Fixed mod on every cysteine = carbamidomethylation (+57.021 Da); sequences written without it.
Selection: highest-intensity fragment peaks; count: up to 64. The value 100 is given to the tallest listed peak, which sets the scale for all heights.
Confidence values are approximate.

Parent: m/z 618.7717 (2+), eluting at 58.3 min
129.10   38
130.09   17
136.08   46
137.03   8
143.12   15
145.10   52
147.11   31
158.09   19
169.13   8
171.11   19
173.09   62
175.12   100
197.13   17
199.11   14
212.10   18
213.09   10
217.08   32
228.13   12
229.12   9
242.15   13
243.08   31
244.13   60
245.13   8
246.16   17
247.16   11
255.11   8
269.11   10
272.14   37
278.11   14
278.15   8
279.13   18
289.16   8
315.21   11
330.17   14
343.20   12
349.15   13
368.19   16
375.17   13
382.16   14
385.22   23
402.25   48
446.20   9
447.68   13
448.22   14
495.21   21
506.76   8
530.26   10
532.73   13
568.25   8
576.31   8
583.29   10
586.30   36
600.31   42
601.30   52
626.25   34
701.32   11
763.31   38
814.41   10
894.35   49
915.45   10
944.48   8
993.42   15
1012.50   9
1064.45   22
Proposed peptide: TAAVMHMGCMK
Chance of being right: 99%
Modified residues: only the fixed ones | Formula: C49H85N15O14S4 | Calculated mass: 1235.5283 Da | Explained intensity: 37% | Measured neutral mass: 1235.529 Da | Stretches of unproven order: G8-C9
What each peak is: y1-18 at 129.10, y1-17 at 130.09, a2 at 145.10, y1 at 147.11, b2 at 173.09, internal AAV at 242.15, b3 at 244.13, y2 at 278.15, y6^2 at 382.16, y7^2 at 447.68, y4 at 495.21, y9^2 at 532.73, y10^2 at 568.25, y5 at 626.25, y6 at 763.31, y7 at 894.35, y8 at 993.42, y9 at 1064.45

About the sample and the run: Sample origin: Bombyx mori. Experimental condition: material: whole animal; time: pupa, day 3 post-pupation; stage: pupa. The enzyme used for digestion was trypsin. Instrument: Orbitrap Exploris 480, HCD.